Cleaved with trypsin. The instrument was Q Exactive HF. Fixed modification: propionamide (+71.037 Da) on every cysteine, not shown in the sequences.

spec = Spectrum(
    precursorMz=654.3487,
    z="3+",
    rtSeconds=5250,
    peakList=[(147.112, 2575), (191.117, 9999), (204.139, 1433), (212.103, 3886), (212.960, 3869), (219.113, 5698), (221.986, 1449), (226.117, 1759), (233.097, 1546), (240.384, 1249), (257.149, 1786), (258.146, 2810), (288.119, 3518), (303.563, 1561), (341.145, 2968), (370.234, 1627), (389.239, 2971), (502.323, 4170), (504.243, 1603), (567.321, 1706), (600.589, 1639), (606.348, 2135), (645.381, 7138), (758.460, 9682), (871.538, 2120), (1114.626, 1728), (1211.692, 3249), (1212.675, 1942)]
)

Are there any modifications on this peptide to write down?
Yep: methylation on E13.

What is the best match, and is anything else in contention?
AFMTADLPNELIE[+14.0157]LLEK - very likely

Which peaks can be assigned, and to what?
y(1) at 147.112, y(3) at 389.239, y(4) at 502.323, y(5) at 645.381, y(6) at 758.460, y(7) at 871.538, y(9) at 1114.626, y(10) at 1211.692, y(10)^2+ at 606.348, b(2) at 219.113, y(2)-H2O at 258.146, a(2) at 191.117, internal PN at 212.103, internal MT at 233.097, internal IE[+14.0157] at 257.149, internal TAD at 288.119, internal PNE at 341.145, internal LIE[+14.0157] at 370.234

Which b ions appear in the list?
b2.

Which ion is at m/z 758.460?
mz=758.460; ion=y(6); description=the last 6 residues (IELLEK), charge 1+